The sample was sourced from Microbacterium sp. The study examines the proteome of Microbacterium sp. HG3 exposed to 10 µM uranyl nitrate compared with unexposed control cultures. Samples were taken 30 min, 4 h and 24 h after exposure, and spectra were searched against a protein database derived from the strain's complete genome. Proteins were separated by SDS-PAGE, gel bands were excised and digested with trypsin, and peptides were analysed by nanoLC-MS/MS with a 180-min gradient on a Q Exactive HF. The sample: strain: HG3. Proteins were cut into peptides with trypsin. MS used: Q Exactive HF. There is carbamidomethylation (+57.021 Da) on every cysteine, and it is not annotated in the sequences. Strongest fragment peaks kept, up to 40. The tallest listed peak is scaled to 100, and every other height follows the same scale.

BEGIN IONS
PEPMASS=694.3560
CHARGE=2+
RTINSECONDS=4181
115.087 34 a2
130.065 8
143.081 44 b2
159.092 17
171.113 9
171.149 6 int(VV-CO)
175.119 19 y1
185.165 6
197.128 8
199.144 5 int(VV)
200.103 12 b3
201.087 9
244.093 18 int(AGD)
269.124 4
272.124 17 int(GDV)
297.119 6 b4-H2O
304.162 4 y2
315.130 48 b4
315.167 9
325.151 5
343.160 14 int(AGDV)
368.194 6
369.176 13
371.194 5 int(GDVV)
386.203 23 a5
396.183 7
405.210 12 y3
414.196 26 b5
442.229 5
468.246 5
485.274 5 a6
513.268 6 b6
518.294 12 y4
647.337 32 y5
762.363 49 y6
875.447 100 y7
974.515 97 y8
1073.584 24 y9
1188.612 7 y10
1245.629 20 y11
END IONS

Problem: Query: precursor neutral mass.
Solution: 1386.697 Da, obtained as 2 × (m/z − 1.00728).

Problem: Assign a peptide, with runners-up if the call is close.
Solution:
1. AAGDVVLDEITER, 99%

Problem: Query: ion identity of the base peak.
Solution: The signal at m/z 875.447 corresponds to y7, namely the last 7 residues (LDEITER), charge 1+.

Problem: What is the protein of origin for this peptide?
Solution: Electron transfer flavoprotein subunit beta (fixA, A0A4Y4BAF0, Microbacterium maritypicum), residues 29 to 41.